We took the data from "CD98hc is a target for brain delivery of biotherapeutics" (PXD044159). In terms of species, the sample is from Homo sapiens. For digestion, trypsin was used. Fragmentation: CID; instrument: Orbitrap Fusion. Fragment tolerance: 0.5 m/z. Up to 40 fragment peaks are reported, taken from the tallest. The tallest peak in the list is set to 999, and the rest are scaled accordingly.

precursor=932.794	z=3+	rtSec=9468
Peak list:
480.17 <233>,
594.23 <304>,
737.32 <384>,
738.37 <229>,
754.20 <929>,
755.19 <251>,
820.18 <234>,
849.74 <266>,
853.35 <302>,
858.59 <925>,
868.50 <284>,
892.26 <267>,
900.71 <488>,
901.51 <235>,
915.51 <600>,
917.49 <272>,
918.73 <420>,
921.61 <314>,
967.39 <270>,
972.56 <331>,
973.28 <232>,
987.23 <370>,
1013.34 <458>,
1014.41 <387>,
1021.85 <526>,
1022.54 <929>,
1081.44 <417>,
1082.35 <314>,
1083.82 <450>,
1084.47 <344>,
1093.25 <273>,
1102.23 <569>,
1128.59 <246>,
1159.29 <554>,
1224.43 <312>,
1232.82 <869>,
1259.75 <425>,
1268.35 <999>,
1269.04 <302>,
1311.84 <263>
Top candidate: K(+229.16)FSTMPFLFC(+57.02)NINNVC(+57.02)NFASR
Certainty: confident, 98%
Lower-ranked matches: none
Mods: a TMT 6/10/11-plex tag on K1, carbamidomethylation on C10 and carbamidomethylation on C16
Formula: C122[13C]4H191N32[15N]O33S3
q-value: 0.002
Protein's organism: Homo sapiens
Precursor neutral mass: 2795.360 Da
Assigned peaks: y4 (480.17), y5 (594.23), y6 (754.20), y6+i (755.19), b12-H2O^2 or b12-NH3^2 (849.74), y7 (853.35), b12^2 (858.59), b13^2 (915.51), b6 (921.61), y8 (967.39), b14^2 (972.56), y16^2 (987.23), b15^2 (1021.85), y9 (1081.44), y9+i (1082.35), b16-H2O^2 (1093.25), b16^2 (1102.23), b17^2 (1159.29), b18^2 (1232.82), b19^2 (1268.35), b20^2 (1311.84)